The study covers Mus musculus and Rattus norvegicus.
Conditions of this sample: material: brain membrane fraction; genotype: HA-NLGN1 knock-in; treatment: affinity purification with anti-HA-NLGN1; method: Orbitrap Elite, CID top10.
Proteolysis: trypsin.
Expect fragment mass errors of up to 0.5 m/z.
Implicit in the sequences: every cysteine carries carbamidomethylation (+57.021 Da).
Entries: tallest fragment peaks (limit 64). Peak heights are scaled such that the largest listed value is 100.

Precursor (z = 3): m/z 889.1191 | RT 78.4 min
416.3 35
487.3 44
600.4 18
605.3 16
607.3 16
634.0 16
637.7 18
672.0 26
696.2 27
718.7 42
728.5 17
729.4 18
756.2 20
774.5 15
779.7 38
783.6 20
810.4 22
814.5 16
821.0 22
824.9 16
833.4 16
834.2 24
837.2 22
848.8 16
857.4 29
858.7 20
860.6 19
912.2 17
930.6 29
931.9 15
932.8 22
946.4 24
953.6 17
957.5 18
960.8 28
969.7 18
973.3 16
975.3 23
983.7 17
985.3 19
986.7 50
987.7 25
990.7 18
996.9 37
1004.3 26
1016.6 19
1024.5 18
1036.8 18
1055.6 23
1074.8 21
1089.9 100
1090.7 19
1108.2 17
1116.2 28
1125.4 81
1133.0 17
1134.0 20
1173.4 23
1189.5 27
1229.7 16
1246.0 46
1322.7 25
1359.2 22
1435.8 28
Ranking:
#1 YCMQLSQIQGLIGSVEEQLAQLR isolated at M+1 (fair)
Precursor neutral mass: 2664.335 Da (M+1 peak)
Ions assigned: {"b19^2+": 1089.9, "b20^2+": 1125.4, "y8": 986.7, "b22^2+": 1246.0, "y4": 487.3, "b12^2+": 718.7, "y3": 416.3, "y7": 857.4, "b20-H2O^2+": 1116.2, "b12": 1435.8, "b21^2+": 1189.5, "b5": 696.2, "y12^2+": 672.0, "y8 isotope": 987.7, "b11": 1322.7, "y15^2+": 821.0, "y18^2+": 985.3, "y5": 600.4, "b8": 1024.5, "y6 or y13^2+": 728.5, "y11": 1229.7}